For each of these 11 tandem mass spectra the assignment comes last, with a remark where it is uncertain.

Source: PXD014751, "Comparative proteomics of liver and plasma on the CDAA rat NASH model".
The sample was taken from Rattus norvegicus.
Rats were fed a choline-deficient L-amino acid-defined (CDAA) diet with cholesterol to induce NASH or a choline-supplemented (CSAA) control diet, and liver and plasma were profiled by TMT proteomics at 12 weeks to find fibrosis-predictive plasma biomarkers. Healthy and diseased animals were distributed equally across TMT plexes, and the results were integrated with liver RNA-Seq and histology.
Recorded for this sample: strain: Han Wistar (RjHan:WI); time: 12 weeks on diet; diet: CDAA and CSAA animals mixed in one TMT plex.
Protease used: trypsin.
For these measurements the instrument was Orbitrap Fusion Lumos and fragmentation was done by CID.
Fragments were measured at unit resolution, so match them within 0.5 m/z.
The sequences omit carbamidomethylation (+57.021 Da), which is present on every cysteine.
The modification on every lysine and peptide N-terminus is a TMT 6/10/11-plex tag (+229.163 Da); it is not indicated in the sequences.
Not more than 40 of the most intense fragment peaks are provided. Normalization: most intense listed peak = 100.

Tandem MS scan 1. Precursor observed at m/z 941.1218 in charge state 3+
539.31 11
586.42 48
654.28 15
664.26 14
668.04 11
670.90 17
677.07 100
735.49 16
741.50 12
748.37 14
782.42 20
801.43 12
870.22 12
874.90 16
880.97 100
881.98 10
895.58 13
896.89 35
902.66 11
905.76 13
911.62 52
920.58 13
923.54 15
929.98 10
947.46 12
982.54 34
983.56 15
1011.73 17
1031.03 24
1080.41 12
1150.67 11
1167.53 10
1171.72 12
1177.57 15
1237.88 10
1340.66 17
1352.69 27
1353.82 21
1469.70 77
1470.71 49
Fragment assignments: 539.31: y2+, 654.28: y3+, 782.42: y4+, 895.58: y5+, 982.54: y6+, 1352.69: y9+, 677.07: y9++, 741.50: y10++, 748.37: b4+, 947.46: b6+, 1177.57: b8+, 1340.66: b9+, 670.90: b9++, 1469.70: b10+, 735.49: b10++, 920.58: b13++, 668.04: y9-H2O++, 801.43: b5-H2O+, 911.62: b13-H2O++, 983.56: y6+ isotope, 1353.82: y9+ isotope, 1470.71: b10+ isotope
Ranked matches:
- EFLEAQDDYEPSWSLQDKY | 99%

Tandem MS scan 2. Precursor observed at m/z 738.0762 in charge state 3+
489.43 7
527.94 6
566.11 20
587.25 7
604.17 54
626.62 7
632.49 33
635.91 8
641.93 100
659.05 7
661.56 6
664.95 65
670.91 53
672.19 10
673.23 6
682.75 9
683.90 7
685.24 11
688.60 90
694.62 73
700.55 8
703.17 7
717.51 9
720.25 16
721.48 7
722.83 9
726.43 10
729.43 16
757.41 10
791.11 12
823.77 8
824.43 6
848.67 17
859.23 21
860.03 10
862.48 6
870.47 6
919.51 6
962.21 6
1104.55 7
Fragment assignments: 632.49: y6+, 1104.55: y8+, 672.19: y10++, 587.25: b3+, 757.41: b5+, 870.47: b6+, 791.11: b10++, 848.67: b11++, 566.11: b11+++, 604.17: b12+++, 962.21: b13++, 641.93: b13+++, 670.91: b14+++, 694.62: b15+++, 729.43: y7-H2O+ or a5+
Ranked matches:
- DLEVALTHKDDNISAL | 40%

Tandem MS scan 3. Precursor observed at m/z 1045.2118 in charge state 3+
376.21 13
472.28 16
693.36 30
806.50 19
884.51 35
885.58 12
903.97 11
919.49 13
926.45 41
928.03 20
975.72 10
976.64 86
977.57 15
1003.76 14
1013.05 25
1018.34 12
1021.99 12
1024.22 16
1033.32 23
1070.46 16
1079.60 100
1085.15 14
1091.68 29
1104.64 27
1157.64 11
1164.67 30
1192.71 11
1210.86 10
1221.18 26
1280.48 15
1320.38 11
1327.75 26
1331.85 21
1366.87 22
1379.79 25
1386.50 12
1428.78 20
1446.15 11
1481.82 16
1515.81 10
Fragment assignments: 376.21: y1+, 693.36: y4+, 806.50: y5+, 976.64: y7+, 1091.68: y8+, 1192.71: y9+, 1366.87: y11+, 1481.82: y12+, 903.97: y15++, 1104.64: y20++, 1331.85: y24++, 472.28: b2+, 926.45: b6+, 1157.64: b9+, 1327.75: b11+, 1428.78: b12+, 1515.81: b13+, 884.51: b15++, 928.03: b16++, 1021.99: b18++, 1079.60: b19++, 1164.67: b21++, 1221.18: b22++, 1379.79: b25++, 1013.05: b18-H2O++, 1070.46: b19-H2O++ or b8+, 977.57: y7+ isotope
Ranked matches:
- IEPELDGSSAVTSHDSSTN[+0.9840]GLIGFIK | 99%

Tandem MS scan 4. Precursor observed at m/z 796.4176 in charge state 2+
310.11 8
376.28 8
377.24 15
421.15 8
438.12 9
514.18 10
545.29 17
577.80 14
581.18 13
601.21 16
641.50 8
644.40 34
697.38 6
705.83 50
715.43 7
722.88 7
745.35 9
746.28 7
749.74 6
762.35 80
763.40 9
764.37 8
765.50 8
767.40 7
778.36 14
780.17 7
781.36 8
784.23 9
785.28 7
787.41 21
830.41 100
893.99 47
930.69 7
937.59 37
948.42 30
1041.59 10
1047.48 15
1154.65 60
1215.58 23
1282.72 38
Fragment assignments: 310.11: y2+, 438.12: y3+, 762.35: y6+, 948.42: y8+, 1047.48: y9+, 1215.58: y11+, 377.24: b1+, 545.29: b3+, 644.40: b4+, 830.41: b6+, 1041.59: b8+, 1154.65: b9+, 1282.72: b10+, 421.15: y3-NH3+, 745.35: y6-NH3+, 787.41: p-H2O++, 763.40: y6+ isotope
Ranked matches:
- FPAVGEPNIQQY | 99%

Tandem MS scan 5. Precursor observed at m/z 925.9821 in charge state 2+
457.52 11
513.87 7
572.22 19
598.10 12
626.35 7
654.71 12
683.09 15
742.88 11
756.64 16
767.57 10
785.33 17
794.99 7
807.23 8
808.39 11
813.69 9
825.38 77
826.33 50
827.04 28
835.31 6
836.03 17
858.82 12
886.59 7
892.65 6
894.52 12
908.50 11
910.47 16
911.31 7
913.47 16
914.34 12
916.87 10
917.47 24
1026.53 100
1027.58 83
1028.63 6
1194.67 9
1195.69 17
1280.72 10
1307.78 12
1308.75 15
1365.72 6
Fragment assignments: 825.38: y8+, 572.22: b3+, 913.47: b6+, 1026.53: b7+, 513.87: b7++, 1194.67: b9+, 1307.78: b10+, 683.09: b11++, 756.64: b12++, 916.87: p-H2O++, 826.33: y8+ isotope, 914.34: b6+ isotope, 1027.58: b7+ isotope
Ranked matches:
- LNDGHFIPALGFGTY | 99%

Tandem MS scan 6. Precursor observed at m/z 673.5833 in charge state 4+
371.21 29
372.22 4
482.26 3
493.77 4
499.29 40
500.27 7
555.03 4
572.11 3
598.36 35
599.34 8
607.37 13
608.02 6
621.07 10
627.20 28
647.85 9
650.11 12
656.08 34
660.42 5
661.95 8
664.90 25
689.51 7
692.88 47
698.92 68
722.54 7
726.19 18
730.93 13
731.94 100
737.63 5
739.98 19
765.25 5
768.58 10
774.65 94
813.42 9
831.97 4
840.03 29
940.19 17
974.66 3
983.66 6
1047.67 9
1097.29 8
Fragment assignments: 371.21: y3+, 499.29: y4+, 598.36: y5+, 813.42: y7+, 607.37: y11++, 647.85: b10++, 739.98: b12++, 831.97: b14++, 940.19: b16++, 627.20: b16+++, 983.66: b17++, 656.08: b17+++, 1047.67: b18++, 698.92: b18+++, 1097.29: b19++, 731.94: b19+++, 774.65: b20+++, 840.03: b22+++, 482.26: y4-NH3+, 372.22: y3+ isotope, 500.27: y4+ isotope, 599.34: y5+ isotope
Ranked matches:
- ASDTSDTLHHPSPSSESQVQPVR | 90%

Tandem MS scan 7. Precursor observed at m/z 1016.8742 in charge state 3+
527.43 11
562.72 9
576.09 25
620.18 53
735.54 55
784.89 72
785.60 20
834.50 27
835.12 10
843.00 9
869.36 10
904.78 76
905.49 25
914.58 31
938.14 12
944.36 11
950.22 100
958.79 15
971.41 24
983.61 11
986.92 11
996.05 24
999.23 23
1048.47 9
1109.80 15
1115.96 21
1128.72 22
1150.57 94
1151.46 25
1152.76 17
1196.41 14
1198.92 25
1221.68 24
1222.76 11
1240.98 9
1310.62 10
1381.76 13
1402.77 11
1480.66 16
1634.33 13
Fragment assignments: 1150.57: y10+, 576.09: y10++, 1221.68: y11+, 1381.76: y12+, 1480.66: y13+, 620.18: b8++, 735.54: b10++, 784.89: b11++, 834.50: b12++, 914.58: b13++, 950.22: b14++, 527.43: b6++ or y9++, 905.49: y16++ or b13-H2O++, 1151.46: y10+ isotope
Ranked matches:
- NAAKLPADTEVVCAPPTAYIDFAR | 90%

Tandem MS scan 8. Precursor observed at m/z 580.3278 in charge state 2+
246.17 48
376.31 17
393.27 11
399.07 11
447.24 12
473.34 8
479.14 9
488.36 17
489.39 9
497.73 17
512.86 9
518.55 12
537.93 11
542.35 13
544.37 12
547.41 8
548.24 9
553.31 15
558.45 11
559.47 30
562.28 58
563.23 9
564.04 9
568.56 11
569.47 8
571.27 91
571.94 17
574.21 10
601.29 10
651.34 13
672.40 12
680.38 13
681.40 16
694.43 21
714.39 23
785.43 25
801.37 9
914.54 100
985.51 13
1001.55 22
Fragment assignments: 246.17: y2+, 559.47: y5+, 672.40: y6+, 801.37: y7+, 488.36: b2+, 601.29: b3+, 714.39: b4+, 785.43: b5+, 914.54: b6+, 985.51: b7+, 571.27: p-H2O++
Ranked matches:
- EELLAEAR | 99%

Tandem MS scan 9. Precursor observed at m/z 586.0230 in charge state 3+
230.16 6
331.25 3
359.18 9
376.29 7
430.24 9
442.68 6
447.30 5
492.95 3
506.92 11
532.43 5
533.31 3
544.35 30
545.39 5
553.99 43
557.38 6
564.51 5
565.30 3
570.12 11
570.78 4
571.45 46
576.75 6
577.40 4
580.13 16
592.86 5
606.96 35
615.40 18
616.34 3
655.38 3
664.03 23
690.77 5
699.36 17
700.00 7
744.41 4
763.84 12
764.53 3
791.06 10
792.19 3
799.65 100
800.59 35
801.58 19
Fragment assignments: 376.29: y1+, 447.30: y2+, 544.35: y3+, 615.40: y4+, 744.41: y5+, 664.03: y8++, 699.36: y9++, 359.18: b1+, 430.24: b2+, 506.92: b5++, 571.45: b6++, 606.96: b7++, 331.25: a1+, 580.13: p-H2O+++, 545.39: y3+ isotope, 616.34: y4+ isotope
Ranked matches:
- EAPKQEAPAK | 99%

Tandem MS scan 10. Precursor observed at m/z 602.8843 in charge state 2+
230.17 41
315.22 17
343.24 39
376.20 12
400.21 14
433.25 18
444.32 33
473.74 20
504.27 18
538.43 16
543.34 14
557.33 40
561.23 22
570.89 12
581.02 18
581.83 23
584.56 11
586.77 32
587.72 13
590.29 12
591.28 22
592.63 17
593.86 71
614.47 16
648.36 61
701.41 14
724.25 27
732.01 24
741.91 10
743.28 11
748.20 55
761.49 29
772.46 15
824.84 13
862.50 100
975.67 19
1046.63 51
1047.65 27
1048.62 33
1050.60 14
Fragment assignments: 376.20: y1+, 433.25: y2+, 504.27: y3+, 591.28: y4+, 648.36: y5+, 761.49: y6+, 862.50: y7+, 343.24: b1+, 444.32: b2+, 557.33: b3+, 614.47: b4+, 701.41: b5+, 772.46: b6+, 315.22: a1+, 593.86: p-H2O++
Ranked matches:
- LTIGSAGK | 50%
- ITIGSAGK | 50%
Mass alone cannot separate the I and L versions.

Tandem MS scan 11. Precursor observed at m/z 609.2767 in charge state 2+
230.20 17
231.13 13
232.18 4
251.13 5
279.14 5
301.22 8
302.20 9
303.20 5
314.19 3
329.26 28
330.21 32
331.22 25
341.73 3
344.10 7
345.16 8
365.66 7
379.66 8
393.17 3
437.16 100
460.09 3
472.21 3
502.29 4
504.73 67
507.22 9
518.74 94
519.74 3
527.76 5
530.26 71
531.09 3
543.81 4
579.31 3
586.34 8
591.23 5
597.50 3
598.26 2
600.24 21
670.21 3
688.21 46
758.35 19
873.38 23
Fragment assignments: 345.16: y2+, 460.09: y3+, 591.23: y4+, 688.21: y5+, 393.17: b1+, 530.26: b2+, 758.35: b4+, 873.38: b5+, 437.16: b5++, 518.74: b6++, 670.21: y5-H2O+, 502.29: a2+, 600.24: p-H2O++, 531.09: b2+ isotope
Ranked matches:
- YHPMDYY | 99%